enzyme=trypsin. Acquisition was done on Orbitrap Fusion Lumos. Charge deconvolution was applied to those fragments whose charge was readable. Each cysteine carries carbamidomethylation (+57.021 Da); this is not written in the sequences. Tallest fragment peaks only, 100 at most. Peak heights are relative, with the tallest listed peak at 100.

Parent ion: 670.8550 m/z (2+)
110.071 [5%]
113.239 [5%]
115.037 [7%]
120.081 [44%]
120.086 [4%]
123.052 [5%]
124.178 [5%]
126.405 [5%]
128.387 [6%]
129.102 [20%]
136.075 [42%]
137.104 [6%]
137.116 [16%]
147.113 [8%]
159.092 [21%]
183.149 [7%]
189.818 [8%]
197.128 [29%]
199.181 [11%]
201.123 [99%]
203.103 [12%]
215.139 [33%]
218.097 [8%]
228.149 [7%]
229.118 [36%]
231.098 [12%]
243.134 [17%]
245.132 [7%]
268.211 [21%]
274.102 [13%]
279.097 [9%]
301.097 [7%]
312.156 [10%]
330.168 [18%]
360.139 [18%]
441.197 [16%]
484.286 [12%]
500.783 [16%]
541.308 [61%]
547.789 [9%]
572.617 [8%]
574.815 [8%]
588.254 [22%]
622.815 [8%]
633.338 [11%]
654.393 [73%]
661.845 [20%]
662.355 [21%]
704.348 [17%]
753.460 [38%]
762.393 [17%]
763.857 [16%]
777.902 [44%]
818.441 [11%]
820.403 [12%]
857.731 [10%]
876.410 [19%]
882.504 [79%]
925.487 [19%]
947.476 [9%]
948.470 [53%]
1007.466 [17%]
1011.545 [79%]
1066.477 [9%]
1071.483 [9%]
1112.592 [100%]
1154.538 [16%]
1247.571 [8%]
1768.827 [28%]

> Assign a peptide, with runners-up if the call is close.
DLTEEVIGSELK(+8.01)
Match confidence: 0.99

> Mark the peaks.
137.116 y1-H2O, 197.128 int(LT-H2O), 201.123 a2, 203.103 int(TE-CO), 215.139 int(LT), 229.118 b2, 231.098 int(TE), 243.134 int(EL), 268.211 y2, 274.102 int(GSE), 312.156 b3-H2O, 330.168 b3, 360.139 int(TEE), 441.197 b4-H2O, 484.286 y4, 541.308 y5, 547.789 y10-H2O 2+, 588.254 b5, 654.393 y6, 661.845 p-H2O 2+, 753.460 y7, 882.504 y8, 1011.545 y9, 1112.592 y10